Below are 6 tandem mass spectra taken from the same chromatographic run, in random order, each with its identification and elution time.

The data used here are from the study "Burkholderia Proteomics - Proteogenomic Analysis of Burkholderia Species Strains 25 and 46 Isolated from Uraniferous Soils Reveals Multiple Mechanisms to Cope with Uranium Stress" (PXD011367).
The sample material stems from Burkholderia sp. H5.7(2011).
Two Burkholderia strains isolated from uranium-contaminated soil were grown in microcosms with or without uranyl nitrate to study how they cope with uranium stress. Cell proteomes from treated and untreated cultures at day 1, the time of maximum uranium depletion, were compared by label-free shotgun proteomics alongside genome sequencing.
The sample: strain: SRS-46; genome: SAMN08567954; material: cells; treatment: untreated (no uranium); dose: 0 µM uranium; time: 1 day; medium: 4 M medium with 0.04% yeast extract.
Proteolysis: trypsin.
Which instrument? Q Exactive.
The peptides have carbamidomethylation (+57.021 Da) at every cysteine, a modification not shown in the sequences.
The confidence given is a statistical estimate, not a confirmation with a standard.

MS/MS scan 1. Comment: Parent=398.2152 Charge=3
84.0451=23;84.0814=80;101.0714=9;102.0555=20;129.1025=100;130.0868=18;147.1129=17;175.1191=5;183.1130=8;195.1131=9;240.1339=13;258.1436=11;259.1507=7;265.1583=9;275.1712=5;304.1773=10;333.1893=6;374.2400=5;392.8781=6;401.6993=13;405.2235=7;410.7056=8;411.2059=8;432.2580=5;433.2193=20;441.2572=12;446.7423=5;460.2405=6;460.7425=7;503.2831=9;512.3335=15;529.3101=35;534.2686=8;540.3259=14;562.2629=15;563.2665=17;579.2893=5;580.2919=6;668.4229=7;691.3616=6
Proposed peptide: RFEEKEVQK
Chance of being right: 0.99
Also possible: -
Assigned peaks:
84.0451=23 <imm(E-18)>;84.0814=80 <imm(K-17)>;101.0714=9 <imm(Q)>;102.0555=20 <imm(E)>;129.1025=100 <y1-18>;130.0868=18 <y1-17>;147.1129=17 <y1>;175.1191=5 <?>;183.1130=8 <?>;195.1131=9 <?>;240.1339=13 <?>;258.1436=11 <y2-17>;259.1507=7 <?>;265.1583=9 <?>;275.1712=5 <y2>;304.1773=10 <b2>;333.1893=6 <?>;374.2400=5 <y3>;392.8781=6 <?>;401.6993=13 <?>;405.2235=7 <a3>;410.7056=8 <?>;411.2059=8 <?>;432.2580=5 <?>;433.2193=20 <b3>;441.2572=12 <?>;446.7423=5 <?>;460.2405=6 <?>;460.7425=7 <?>;503.2831=9 <y4>;512.3335=15 <?>;529.3101=35 <?>;534.2686=8 <a4>;540.3259=14 <?>;562.2629=15 <b4>;563.2665=17 <?>;579.2893=5 <?>;580.2919=6 <?>;668.4229=7 <?>;691.3616=6 <?>
tR = 17.8 min

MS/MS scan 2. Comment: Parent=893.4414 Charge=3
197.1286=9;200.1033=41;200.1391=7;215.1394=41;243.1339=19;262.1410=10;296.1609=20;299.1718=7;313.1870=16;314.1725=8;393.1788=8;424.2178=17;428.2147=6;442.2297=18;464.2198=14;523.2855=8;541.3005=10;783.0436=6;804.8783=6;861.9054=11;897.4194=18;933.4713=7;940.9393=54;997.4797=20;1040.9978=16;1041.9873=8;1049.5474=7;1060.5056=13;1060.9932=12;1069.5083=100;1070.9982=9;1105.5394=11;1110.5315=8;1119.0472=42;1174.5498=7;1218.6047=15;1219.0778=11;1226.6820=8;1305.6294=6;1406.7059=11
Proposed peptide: EIAQVGSISANSDTSIGDRIAEAMDK
Chance of being right: 0.99
Also possible: -
Assigned peaks:
197.1286=9 <?>;200.1033=41 <internal-AQ>;200.1391=7 <?>;215.1394=41 <a2>;243.1339=19 <b2>;262.1410=10 <y2>;296.1609=20 <b3-18>;299.1718=7 <internal-AQV>;313.1870=16 <internal-IAQ>;314.1725=8 <b3>;393.1788=8 <y3>;424.2178=17 <b4-18>;428.2147=6 <?>;442.2297=18 <b4>;464.2198=14 <y4>;523.2855=8 <b5-18>;541.3005=10 <b5>;783.0436=6 <?>;804.8783=6 <y15^2+>;861.9054=11 <y16^2+>;897.4194=18 <y17^2+>;933.4713=7 <y8>;940.9393=54 <y18^2+>;997.4797=20 <y19^2+>;1040.9978=16 <y20^2+>;1041.9873=8 <?>;1049.5474=7 <?>;1060.5056=13 <y21-18^2+>;1060.9932=12 <y21-17^2+>;1069.5083=100 <y21^2+>;1070.9982=9 <?>;1105.5394=11 <y10>;1110.5315=8 <y22-17^2+>;1119.0472=42 <y22^2+>;1174.5498=7 <y23-17^2+>;1218.6047=15 <y11>;1219.0778=11 <?>;1226.6820=8 <?>;1305.6294=6 <y12>;1406.7059=11 <y13>
tR = 45.4 min

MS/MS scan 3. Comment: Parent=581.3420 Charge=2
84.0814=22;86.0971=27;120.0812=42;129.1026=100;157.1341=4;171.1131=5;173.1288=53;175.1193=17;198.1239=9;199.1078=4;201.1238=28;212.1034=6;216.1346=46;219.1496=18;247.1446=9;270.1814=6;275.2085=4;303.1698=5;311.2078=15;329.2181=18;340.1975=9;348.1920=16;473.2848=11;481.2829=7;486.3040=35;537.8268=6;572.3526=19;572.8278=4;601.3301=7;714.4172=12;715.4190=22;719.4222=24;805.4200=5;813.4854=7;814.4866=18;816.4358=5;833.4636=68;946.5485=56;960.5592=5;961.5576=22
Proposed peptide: SKINFVNALR
Chance of being right: 0.99
Also possible: -
Assigned peaks:
84.0814=22 <imm(K-17)>;86.0971=27 <imm(L/I)>;120.0812=42 <imm(F)>;129.1026=100 <?>;157.1341=4 <?>;171.1131=5 <?>;173.1288=53 <?>;175.1193=17 <y1>;198.1239=9 <b2-18>;199.1078=4 <b2-17>;201.1238=28 <?>;212.1034=6 <?>;216.1346=46 <b2>;219.1496=18 <internal-FV-28>;247.1446=9 <internal-FV>;270.1814=6 <?>;275.2085=4 <?>;303.1698=5 <?>;311.2078=15 <b3-18>;329.2181=18 <b3>;340.1975=9 <?>;348.1920=16 <?>;473.2848=11 <y4>;481.2829=7 <?>;486.3040=35 <?>;537.8268=6 <y9^2+>;572.3526=19 <y5>;572.8278=4 <prec-17^2+>;601.3301=7 <?>;714.4172=12 <?>;715.4190=22 <?>;719.4222=24 <y6>;805.4200=5 <?>;813.4854=7 <?>;814.4866=18 <?>;816.4358=5 <y7-17>;833.4636=68 <y7>;946.5485=56 <y8>;960.5592=5 <?>;961.5576=22 <?>
Further peaks fit a co-eluting peptide: SLFVIDPNKK/2 at m/z 580.84, with b2 201.1238, y2 275.2085, b3 348.1920, y4 486.3040, y5 601.3301, y6 714.4172, y7 813.4854, y8 960.5592
tR = 33.4 min

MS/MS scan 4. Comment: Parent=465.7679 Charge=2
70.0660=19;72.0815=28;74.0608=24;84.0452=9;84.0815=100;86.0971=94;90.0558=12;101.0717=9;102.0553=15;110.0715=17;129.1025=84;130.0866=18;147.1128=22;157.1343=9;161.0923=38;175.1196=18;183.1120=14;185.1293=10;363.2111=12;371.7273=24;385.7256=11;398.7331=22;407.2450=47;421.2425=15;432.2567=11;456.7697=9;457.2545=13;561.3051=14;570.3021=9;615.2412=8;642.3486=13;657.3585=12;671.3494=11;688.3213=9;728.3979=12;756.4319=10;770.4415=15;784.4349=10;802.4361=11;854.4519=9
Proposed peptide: KAAKEELAA
Chance of being right: 0.99
Also possible: -
Assigned peaks:
70.0660=19 <?>;72.0815=28 <?>;74.0608=24 <?>;84.0452=9 <imm(E-18)>;84.0815=100 <imm(K-17)>;86.0971=94 <imm(L/I)>;90.0558=12 <y1>;101.0717=9 <?>;102.0553=15 <imm(E)>;110.0715=17 <?>;129.1025=84 <?>;130.0866=18 <?>;147.1128=22 <?>;157.1343=9 <?>;161.0923=38 <y2>;175.1196=18 <?>;183.1120=14 <b2-17>;185.1293=10 <?>;363.2111=12 <?>;371.7273=24 <?>;385.7256=11 <b7^2+>;398.7331=22 <?>;407.2450=47 <?>;421.2425=15 <b8^2+>;432.2567=11 <?>;456.7697=9 <?>;457.2545=13 <prec-17^2+>;561.3051=14 <?>;570.3021=9 <?>;615.2412=8 <?>;642.3486=13 <y6-18>;657.3585=12 <b6>;671.3494=11 <?>;688.3213=9 <?>;728.3979=12 <?>;756.4319=10 <?>;770.4415=15 <b7>;784.4349=10 <?>;802.4361=11 <y8>;854.4519=9 <?>
tR = 17.5 min

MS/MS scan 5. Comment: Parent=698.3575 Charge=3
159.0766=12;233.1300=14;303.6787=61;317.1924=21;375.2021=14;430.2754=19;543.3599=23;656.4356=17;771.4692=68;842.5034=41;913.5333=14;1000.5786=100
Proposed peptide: QFVDFQNDVSAADILLAAR
Chance of being right: 0.99
Also possible: -
Assigned peaks:
159.0766=12 <internal-SA>;233.1300=14 <?>;303.6787=61 <?>;317.1924=21 <y3>;375.2021=14 <b3>;430.2754=19 <y4>;543.3599=23 <y5>;656.4356=17 <y6>;771.4692=68 <y7>;842.5034=41 <y8>;913.5333=14 <y9>;1000.5786=100 <y10>
tR = 54.6 min

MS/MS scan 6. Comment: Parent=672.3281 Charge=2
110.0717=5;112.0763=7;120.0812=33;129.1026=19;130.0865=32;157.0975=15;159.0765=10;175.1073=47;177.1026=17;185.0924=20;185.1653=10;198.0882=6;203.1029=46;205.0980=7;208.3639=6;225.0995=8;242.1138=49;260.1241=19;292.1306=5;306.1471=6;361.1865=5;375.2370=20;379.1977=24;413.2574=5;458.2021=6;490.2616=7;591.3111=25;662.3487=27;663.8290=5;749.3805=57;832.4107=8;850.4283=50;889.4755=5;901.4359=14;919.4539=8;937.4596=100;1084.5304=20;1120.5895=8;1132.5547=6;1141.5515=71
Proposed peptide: TTGFSTSATDRIS
Chance of being right: 0.99
Also possible: -
Assigned peaks:
110.0717=5 <?>;112.0763=7 <?>;120.0812=33 <imm(F)>;129.1026=19 <?>;130.0865=32 <?>;157.0975=15 <?>;159.0765=10 <internal-TG>;175.1073=47 <a2>;177.1026=17 <internal-GF-28>;185.0924=20 <b2-18>;185.1653=10 <?>;198.0882=6 <?>;203.1029=46 <b2>;205.0980=7 <internal-GF>;208.3639=6 <?>;225.0995=8 <?>;242.1138=49 <b3-18>;260.1241=19 <b3>;292.1306=5 <internal-GFS>;306.1471=6 <internal-TGF>;361.1865=5 <?>;375.2370=20 <y3>;379.1977=24 <?>;413.2574=5 <?>;458.2021=6 <?>;490.2616=7 <y4>;591.3111=25 <y5>;662.3487=27 <y6>;663.8290=5 <?>;749.3805=57 <y7>;832.4107=8 <y8-18>;850.4283=50 <y8>;889.4755=5 <?>;901.4359=14 <?>;919.4539=8 <y9-18>;937.4596=100 <y9>;1084.5304=20 <y10>;1120.5895=8 <?>;1132.5547=6 <?>;1141.5515=71 <y11>
tR = 29.5 min